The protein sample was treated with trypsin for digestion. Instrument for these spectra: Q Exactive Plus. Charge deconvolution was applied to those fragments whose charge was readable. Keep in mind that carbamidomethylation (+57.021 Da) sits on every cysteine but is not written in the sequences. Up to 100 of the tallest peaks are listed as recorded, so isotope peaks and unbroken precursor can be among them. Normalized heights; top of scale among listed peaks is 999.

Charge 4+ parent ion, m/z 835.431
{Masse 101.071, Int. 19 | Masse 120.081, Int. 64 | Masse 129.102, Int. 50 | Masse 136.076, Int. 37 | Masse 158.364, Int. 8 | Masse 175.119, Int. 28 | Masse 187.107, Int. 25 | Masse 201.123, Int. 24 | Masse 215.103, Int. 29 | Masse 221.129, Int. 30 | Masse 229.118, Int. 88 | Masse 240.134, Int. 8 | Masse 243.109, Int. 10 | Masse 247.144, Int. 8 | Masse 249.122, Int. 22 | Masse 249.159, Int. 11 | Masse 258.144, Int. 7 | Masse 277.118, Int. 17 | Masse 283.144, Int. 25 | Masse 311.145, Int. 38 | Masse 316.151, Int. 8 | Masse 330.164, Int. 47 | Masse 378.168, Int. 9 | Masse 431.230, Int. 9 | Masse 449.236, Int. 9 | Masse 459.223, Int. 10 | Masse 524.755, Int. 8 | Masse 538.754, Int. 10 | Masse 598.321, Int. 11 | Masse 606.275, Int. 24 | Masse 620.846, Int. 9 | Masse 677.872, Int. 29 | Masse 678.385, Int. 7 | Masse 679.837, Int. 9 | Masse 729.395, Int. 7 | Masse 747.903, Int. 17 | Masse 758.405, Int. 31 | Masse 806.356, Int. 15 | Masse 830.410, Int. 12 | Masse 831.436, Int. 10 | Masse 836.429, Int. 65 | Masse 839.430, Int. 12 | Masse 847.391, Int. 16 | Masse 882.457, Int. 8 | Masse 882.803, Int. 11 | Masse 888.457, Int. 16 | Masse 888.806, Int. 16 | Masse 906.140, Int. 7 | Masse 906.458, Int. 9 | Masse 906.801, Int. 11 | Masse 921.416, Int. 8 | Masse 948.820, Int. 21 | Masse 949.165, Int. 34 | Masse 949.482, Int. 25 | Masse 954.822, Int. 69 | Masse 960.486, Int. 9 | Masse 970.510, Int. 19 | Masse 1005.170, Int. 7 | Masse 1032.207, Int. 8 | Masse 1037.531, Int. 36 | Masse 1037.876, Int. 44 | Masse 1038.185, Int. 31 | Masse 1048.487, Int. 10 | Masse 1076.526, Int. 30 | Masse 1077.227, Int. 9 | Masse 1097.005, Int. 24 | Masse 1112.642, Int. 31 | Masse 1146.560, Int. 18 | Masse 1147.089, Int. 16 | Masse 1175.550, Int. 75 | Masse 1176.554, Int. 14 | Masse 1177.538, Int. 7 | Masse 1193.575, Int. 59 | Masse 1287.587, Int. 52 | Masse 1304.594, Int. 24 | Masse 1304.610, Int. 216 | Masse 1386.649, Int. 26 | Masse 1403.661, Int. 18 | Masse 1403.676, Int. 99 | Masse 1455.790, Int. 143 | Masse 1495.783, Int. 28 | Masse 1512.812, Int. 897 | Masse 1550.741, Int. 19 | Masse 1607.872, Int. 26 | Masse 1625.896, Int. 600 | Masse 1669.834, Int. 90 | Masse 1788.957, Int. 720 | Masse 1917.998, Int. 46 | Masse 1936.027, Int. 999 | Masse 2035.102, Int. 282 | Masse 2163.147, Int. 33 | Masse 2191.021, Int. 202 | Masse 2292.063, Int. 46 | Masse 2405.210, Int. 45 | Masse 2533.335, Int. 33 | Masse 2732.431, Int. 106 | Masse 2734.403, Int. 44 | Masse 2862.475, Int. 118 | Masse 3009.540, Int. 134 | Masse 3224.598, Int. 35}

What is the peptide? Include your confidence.
LDTFEAEKNQQVFYIGTNQPEVLTEIRR - firm

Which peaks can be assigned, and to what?
y1 (175.119) | y9 (1112.642) | y10(2+) (620.846) | y11(2+) (677.872) | y12 (1455.790) | y13 (1512.812) | y14 (1625.896) | y15 (1788.957) | y16 (1936.027) | y17 (2035.102) | y18 (2163.147) | y21 (2533.335) | y24 (2862.475) | y24(3+) (954.822) | y25 (3009.540) | y26(3+) (1037.531) | b2 (229.118) | b3 (330.164) | b5 (606.275) | b7 (806.356) | b9 (1048.487) | b9(2+) (524.755) | b11 (1304.610) | b12 (1403.676) | b13 (1550.741) | y13-NH3 (1495.783) | y13-H2O(2+) (747.903) | y14-H2O (1607.872) | y16-H2O (1917.998) | b4-H2O (459.223) | b11-NH3 (1287.587) | b12-NH3 (1386.649) | a2 (201.123) | int. TF-CO (221.129) | int. EK-H2O (240.134) | int. NQ (243.109) | int. VF (247.144) | int. TF (249.122) | int. EK (258.144) | int. FE (277.118) | int. TFE (378.168) | Imm-Q (101.071) | Imm-F (120.081) | Imm-Y (136.076)

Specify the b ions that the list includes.
b2, b3, b5, b7, b9, b11, b12 and b13.

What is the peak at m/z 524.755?
m/z 524.755 = b9(2+); the first 9 residues (LDTFEAEKN), charge 2+.

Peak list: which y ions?
y1, y9, y10, y11, y12, y13, y14, y15, y16, y17, y18, y21, y24, y25 and y26.

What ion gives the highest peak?
That peak, m/z 1936.027, is y16: the last 16 residues (FYIGTNQPEVLTEIRR), charge 1+.